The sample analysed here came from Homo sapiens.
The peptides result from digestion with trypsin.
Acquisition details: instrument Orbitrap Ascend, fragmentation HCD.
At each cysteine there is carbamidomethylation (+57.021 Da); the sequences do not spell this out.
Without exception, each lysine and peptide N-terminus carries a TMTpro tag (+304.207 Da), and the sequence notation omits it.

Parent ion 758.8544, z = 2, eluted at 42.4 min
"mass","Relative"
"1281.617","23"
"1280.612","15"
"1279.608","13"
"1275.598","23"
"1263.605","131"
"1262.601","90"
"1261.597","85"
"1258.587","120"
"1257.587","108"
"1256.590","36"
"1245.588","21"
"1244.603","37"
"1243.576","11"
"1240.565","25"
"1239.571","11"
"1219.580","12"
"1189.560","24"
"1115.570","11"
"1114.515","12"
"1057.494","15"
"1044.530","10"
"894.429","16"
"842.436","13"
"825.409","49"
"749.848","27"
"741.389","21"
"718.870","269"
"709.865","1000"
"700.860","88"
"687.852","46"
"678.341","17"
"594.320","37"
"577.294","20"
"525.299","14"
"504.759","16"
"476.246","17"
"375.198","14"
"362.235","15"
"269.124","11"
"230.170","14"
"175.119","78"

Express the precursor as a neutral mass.
1515.694 Da, i.e. (m/z − 1.00728) × 2.

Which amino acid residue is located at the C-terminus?
Arginine (R).

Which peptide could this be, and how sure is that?
GYS[+79.9663]FTTTAER (prob. 99%)

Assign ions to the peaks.
175.119 = y1, 375.198 = y3, 476.246 = y4, 577.294 = y5, 678.341 = y6, 825.409 = y7, 362.235 = b1, 525.299 = b2, 894.429 = y8-H3PO4, 1057.494 = y9-H3PO4, 594.320 = b3-H3PO4, 741.389 = b4-H3PO4, 842.436 = b5-H3PO4, 1044.530 = b7-H3PO4, 1115.570 = b8-H3PO4, 1244.603 = b9-H3PO4, 709.865 = precursor-H3PO4²⁺, 749.848 = precursor-H2O²⁺

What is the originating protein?
Actin, cytoplasmic 2 (ACTG1, P63261), residues 197 to 206; number of other genes with the same peptide: 1.

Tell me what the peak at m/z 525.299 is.
The peak at m/z 525.299 comes from b2, that is, the first 2 residues (GY), charge 1+.

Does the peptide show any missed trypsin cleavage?
It has none.

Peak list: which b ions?
b1 and b2.